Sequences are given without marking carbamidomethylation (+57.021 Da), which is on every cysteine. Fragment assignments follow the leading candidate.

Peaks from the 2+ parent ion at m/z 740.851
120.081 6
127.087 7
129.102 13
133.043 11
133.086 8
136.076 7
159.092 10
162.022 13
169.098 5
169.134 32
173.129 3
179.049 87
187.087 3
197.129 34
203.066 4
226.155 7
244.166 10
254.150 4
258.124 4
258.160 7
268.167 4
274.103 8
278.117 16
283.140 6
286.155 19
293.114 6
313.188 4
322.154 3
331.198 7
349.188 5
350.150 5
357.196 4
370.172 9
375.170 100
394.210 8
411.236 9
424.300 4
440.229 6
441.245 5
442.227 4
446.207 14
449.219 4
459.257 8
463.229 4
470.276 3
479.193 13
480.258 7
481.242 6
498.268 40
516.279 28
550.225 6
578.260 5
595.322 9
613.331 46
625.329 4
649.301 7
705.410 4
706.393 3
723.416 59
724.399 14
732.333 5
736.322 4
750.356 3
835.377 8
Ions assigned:
  179.049 y1
  278.117 y2
  375.170 y3
  446.207 y4
  286.155 b2
  449.219 b3
  578.260 b4
  835.377 b6
  258.160 a2
  732.333 prec-17^2
  268.167 int APV
  479.193 int WYE
  133.043 immonium C(cam)
  136.076 immonium Y
  159.092 immonium W
Suggested sequence: VWYEWAVTAPVC
Posterior probability: 99%
Next best: none in contention
Mods: only the fixed ones
Chemical formula: C71H97N15O18S
Monoisotopic mass: 1479.6857 Da
Intensity explained: 38%
Bonds covered: 8 of 11
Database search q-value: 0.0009
From protein: Protein arginine N-methyltransferase 5 (PRMT5, O14744)
Location: 611-622
Taxon: Homo sapiens
Precursor neutral mass: 1479.687 Da
Peptide ends: one end was not made by the enzyme
Order not shown by the fragments: V1-W2, W5-A6, V7-T8

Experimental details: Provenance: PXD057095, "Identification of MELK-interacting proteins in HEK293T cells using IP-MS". Species of origin: Homo sapiens. Sample conditions: strain: HEK293T; material: cell lysate; extract: anti-FLAG immunoprecipitate, 3×FLAG peptide eluate; time: 48 h after transfection. The digest was prepared with trypsin. The measurements used Q Exactive HF as the mass spectrometer and HCD for fragmentation.